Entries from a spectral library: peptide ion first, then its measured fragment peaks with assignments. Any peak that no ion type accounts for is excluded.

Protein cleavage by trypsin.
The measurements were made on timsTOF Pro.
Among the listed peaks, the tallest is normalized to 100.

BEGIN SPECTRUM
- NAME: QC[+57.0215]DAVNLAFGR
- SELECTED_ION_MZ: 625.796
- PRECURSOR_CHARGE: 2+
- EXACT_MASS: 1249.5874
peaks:
379.201|19 <y3>
386.108|7 <b3-H2O>
387.094|26 <b3-NH3>
450.242|30 <y4>
458.128|11 <b4-NH3>
475.153|5 <b4>
563.325|34 <y5>
616.792|100 <precursor-H2O++>
670.259|9 <b6-H2O>
677.368|73 <y6>
776.435|31 <y7>
784.324|14 <b7-NH3>
847.470|45 <y8>
854.373|5 <b8-H2O>
945.470|7 <y9-NH3>
962.486|26 <y9>
1122.533|17 <y10>
END SPECTRUM
P(correct): 99%